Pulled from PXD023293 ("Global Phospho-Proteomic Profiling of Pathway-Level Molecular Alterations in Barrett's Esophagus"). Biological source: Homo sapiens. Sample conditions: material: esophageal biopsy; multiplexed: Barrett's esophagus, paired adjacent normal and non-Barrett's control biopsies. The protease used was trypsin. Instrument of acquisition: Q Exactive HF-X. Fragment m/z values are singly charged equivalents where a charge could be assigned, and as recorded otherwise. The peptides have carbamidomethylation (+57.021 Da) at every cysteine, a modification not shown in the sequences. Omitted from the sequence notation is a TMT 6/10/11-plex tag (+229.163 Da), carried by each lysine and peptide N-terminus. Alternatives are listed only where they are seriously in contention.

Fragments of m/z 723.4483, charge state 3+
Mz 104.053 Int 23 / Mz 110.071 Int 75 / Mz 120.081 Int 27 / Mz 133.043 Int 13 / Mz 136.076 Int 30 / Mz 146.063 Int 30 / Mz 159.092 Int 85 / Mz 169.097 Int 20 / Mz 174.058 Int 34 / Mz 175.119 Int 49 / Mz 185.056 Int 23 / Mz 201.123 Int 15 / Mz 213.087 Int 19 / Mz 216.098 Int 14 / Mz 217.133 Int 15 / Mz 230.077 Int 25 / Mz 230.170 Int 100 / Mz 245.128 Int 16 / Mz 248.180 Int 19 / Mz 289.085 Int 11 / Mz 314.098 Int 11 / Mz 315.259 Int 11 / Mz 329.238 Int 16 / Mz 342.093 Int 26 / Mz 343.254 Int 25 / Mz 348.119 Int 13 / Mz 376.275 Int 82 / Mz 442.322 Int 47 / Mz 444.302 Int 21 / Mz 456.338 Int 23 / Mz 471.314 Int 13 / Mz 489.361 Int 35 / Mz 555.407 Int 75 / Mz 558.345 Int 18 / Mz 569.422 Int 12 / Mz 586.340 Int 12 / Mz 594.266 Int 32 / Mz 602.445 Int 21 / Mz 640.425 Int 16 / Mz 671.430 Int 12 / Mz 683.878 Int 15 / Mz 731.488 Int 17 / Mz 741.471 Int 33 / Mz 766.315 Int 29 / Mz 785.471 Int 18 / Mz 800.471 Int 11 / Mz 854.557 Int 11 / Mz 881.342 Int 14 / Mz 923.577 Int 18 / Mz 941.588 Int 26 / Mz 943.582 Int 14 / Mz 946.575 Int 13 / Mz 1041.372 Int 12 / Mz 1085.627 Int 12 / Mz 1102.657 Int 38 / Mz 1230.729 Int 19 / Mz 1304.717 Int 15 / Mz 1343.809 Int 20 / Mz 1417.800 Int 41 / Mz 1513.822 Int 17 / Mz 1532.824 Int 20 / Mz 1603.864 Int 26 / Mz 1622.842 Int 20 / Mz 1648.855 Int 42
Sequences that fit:
#1 TLPVTLSPALSQELLK (98%)
Modifications: only the fixed ones
Calculated monoisotopic mass: 2167.3234 Da
Mass error: -0.1 ppm
Matched intensity: 24%
Backbone bonds with an ion: 10 of 15
Protein match: Involucrin (IVL, P07476)
Residues: 6-21
Taxon: Homo sapiens
Precursor neutral mass: 2167.323 Da
Specificity: one end was not made by the enzyme
Annotated peaks:
- whole tag, 230.170
- y1+, 376.275
- b2+, 444.302
- y2+, 489.361
- y3+, 602.445
- b4+, 640.425
- y4+, 731.488
- b5+, 741.471
- b6+, 854.557
- b7-H2O+, 923.577
- b7+, 941.588
- y6+, 946.575